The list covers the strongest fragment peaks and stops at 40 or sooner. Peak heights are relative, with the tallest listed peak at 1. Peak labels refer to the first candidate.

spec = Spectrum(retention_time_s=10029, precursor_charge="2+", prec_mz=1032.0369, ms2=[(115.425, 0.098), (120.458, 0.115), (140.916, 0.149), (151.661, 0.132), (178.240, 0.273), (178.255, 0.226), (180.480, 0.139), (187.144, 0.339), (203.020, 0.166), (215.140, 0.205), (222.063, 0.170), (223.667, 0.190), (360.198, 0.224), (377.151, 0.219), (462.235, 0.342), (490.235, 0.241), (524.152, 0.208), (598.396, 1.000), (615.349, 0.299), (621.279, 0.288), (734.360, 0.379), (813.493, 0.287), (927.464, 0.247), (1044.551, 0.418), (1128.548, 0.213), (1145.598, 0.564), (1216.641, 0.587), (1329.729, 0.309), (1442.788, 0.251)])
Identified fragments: 598.40 y5, 813.49 y8 +GSA, 1044.55 y10 +C[+57.0215]A, 1145.60 y11 +T, 1216.64 y12 +A, 1329.73 y13 +L, 1442.79 y14 +L, 377.15 b4, 490.24 b5 +L, 621.28 b6 +M, 734.36 b7 +L, 462.24 a5
Likeliest peptide: DFGGLMLLATC[+57.0215]AGSAPLLQK
Assignment confidence: probable, 90%
Modifications: carbamidomethylation on C11
Molecular formula: C91H151N23O27S2
Calculated monoisotopic mass: 2062.0591 Da
Cleavages seen: 9 of 19
Source protein: Probable coatomer subunit beta' (copb-2, Q20168)
Taxon: Caenorhabditis elegans

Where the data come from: Taxon: Caenorhabditis elegans. The study asks how two protective Pseudomonas isolates from the natural C. elegans microbiota change the host proteome. Wild-type worms were raised on peptone-free medium plates with lawns of P. lurida MYb11, P. fluorescens MYb115 or the control E. coli OP50, and were harvested as young adults, with four biological replicates per diet. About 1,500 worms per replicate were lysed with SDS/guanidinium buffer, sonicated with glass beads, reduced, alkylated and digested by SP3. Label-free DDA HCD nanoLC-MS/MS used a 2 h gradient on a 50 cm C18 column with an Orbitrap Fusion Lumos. Digest: trypsin. Acquired on Orbitrap Fusion Lumos with HCD.